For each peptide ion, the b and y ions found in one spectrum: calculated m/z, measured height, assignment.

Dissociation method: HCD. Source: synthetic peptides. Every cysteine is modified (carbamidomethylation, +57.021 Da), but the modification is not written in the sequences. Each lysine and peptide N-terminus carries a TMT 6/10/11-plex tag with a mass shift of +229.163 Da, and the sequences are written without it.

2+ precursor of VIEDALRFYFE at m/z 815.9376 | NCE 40
148.060; 9 "y1"
295.129; 33 "y2"
329.239; 99 "b1"
442.323; 35 "b2"
458.192; 4 "y3"
513.811; 35 "b7++"
571.365; 24 "b3"
587.345; 4 "b8++"
605.261; 1 "y4"
668.877; 9 "b9++"
686.392; 100 "b4"
742.411; 5 "b10++"
757.429; 74 "b5"
761.362; 9 "y5"
870.513; 23 "b6"
874.446; 5 "y6"
945.483; 83 "y7"
1060.510; 16 "y8"
1189.552; 13 "y9"
1302.636; 25 "y10"

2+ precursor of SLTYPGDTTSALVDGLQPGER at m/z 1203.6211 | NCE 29
175.119; 11 "y1"
317.202; 14 "b1"
430.286; 20 "b2"
458.236; 23 "y4"
531.334; 41 "b3"
586.294; 4 "y5"
694.397; 60 "b4"
699.378; 2 "y6"
756.400; 100 "y7"
791.450; 3 "b5"
848.472; 4 "b6"
856.926; 5 "y17++"
871.427; 10 "y8"
938.458; 2 "y18++"
963.498; 34 "b7"
970.495; 6 "y9"
1064.546; 6 "b8"
1083.579; 6 "y10"
1154.616; 4 "y11"
1165.594; 4 "b9"
1241.648; 5 "y12"
1252.626; 3 "b10"
1323.663; 6 "b11"
1342.696; 4 "y13"
1436.747; 6 "b12"
1443.744; 33 "y14"
1535.815; 7 "b13"
1558.771; 3 "y15"
1615.792; 5 "y16"
1650.842; 29 "b14"
1712.845; 59 "y17"
1820.948; 4 "b16"
1875.908; 9 "y18"
1949.006; 6 "b17"
1976.956; 6 "y19"

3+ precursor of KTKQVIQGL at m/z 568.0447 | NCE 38
132.102; 30 "y1"
189.123; 26 "y2"
294.218; 11 "b1++"
317.182; 15 "y3"
344.742; 4 "b2++"
430.266; 2 "y4"
523.370; 17 "b3++"
587.400; 68 "b4++"
636.934; 100 "b5++"
693.476; 60 "b6++"
757.505; 23 "b7++"
786.016; 9 "b8++"
1115.699; 4 "y8"

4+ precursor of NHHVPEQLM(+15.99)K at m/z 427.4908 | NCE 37
241.140; 1 "b2++"
262.159; 3 "y2++"
272.156; 2 "b5+++"
309.669; 80 "b3++"
315.170; 2 "b6+++"
318.701; 1 "y3++"
344.213; 25 "b1"
359.203; 56 "b4++"
376.276; 93 "y1"
407.730; 4 "b5++"
472.251; 16 "b6++"
481.272; 100 "b2"
495.778; 1 "y6++"
523.311; 35 "y2"
536.280; 5 "b7++"
618.331; 66 "b3"
636.395; 3 "y3"
717.399; 60 "b4"

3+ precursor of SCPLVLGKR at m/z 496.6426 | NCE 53
175.119; 49 "y1"
317.202; 33 "b1"
351.745; 1 "y4++"
477.233; 100 "b2"
506.347; 3 "y7++"
574.286; 9 "b3"
589.398; 2 "y3"
687.370; 13 "b4"
702.482; 3 "y4"
786.438; 3 "b5"
801.551; 3 "y5"

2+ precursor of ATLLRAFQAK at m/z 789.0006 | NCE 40
301.207; 47 "b1"
376.276; 100 "y1"
402.255; 62 "b2"
447.313; 39 "y2"
475.293; 5 "y6++"
501.819; 3 "b7++"
515.339; 67 "b3"
565.848; 10 "b8++"
575.371; 24 "y3"
588.377; 6 "y8++"
628.423; 41 "b4"
638.901; 6 "y9++"
722.440; 28 "y4"
784.524; 21 "b5"
793.477; 41 "y5"
855.561; 7 "b6"
949.578; 10 "y6"
1002.630; 17 "b7"
1062.662; 12 "y7"
1130.688; 15 "b8"
1175.746; 11 "y8"
1201.725; 16 "b9"
1276.794; 17 "y9"

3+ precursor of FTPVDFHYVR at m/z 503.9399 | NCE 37
175.119; 42 "y1"
274.187; 12 "y2"
287.658; 48 "y4++"
361.193; 14 "y5++"
377.239; 25 "b1"
418.706; 2 "y6++"
437.251; 57 "y3"
478.286; 100 "b2"
574.310; 33 "y4"
674.407; 10 "b4"
721.378; 19 "y5"
789.434; 60 "b5"
836.405; 27 "y6"
935.473; 4 "y7"
936.503; 11 "b6"
1032.526; 4 "y8"